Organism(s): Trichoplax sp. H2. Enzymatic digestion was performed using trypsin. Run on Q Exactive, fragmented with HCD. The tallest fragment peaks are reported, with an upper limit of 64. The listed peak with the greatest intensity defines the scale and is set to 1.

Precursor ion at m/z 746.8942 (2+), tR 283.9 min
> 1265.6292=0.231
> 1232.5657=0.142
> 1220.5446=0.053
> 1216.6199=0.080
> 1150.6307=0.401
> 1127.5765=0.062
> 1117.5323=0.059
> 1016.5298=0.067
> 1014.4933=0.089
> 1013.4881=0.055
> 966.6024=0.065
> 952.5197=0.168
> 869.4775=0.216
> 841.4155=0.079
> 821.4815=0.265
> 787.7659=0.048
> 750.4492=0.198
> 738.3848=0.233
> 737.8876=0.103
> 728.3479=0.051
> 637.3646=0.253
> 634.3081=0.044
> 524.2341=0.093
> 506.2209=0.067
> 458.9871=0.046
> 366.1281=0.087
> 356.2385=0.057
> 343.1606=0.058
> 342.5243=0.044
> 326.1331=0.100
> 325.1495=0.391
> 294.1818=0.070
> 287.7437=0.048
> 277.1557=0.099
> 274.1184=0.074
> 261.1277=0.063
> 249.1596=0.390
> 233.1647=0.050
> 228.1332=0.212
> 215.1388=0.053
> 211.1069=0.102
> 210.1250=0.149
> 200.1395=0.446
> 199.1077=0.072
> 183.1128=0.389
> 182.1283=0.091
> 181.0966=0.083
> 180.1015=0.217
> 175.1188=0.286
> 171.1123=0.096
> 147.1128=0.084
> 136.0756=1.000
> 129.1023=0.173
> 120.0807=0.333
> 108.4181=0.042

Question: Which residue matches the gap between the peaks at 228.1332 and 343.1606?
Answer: Between the peaks lies a gap of 115.0274, matching aspartate (D), for which the residue mass is 115.0269.

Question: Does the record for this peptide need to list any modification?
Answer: No modifications to list.

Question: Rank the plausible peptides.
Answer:
* QVDPTMALSVYLR (very strong)

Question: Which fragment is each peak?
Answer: 175.1188 y1 | 637.3646 y5 | 750.4492 y6 | 821.4815 y7 | 952.5197 y8 | 1150.6307 y10 | 228.1332 b2 | 343.1606 b3 | 210.1250 b2-H2O | 211.1069 b2-NH3 | 325.1495 b3-H2O | 326.1331 b3-NH3 | 524.2341 b5-NH3 | 200.1395 a2 | 737.8876 precursor-H2O^2 | 738.3848 precursor-NH3^2 | 171.1123 int PT-CO | 181.0966 int PT-H2O | 199.1077 int PT | 249.1596 int YL-CO | 277.1557 int YL | 136.0756 immonium Y

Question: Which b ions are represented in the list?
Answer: b2 and b3.